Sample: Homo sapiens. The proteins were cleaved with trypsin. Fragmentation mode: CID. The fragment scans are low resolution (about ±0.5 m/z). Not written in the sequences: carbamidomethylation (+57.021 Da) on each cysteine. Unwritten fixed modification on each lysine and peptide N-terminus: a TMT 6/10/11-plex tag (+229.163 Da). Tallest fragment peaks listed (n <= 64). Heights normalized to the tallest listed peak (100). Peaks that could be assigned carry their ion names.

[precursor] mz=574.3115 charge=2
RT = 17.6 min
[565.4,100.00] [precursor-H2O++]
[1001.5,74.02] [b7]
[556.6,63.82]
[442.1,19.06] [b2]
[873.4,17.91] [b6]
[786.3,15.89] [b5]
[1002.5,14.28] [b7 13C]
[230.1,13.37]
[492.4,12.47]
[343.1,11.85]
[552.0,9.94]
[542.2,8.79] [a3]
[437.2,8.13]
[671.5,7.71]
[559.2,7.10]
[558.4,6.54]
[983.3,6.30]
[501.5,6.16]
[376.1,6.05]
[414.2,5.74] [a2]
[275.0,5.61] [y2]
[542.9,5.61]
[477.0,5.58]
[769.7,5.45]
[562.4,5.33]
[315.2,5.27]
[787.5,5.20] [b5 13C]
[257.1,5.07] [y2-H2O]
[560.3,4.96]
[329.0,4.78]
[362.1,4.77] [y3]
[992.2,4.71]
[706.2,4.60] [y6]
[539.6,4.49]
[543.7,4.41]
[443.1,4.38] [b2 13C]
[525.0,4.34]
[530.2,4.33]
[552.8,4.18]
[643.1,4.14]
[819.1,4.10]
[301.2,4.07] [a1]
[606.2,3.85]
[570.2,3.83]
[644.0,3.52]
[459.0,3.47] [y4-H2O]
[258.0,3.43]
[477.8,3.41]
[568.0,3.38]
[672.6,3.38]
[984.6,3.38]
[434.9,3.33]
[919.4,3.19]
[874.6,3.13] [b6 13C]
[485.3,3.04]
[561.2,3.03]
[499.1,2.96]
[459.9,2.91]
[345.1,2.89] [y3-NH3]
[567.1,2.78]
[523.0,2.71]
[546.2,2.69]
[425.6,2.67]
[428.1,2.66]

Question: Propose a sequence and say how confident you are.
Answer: VLQTDSQQ
Certainty: 0.99

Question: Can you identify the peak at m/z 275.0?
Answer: m/z 275.0 corresponds to y2, i.e. the last 2 residues (QQ), charge 1+.

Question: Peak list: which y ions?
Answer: y2, y3 and y6.

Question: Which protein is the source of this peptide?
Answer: Leucine-rich repeat-containing protein 59 (LRRC59, Q96AG4), residues 300 to 307.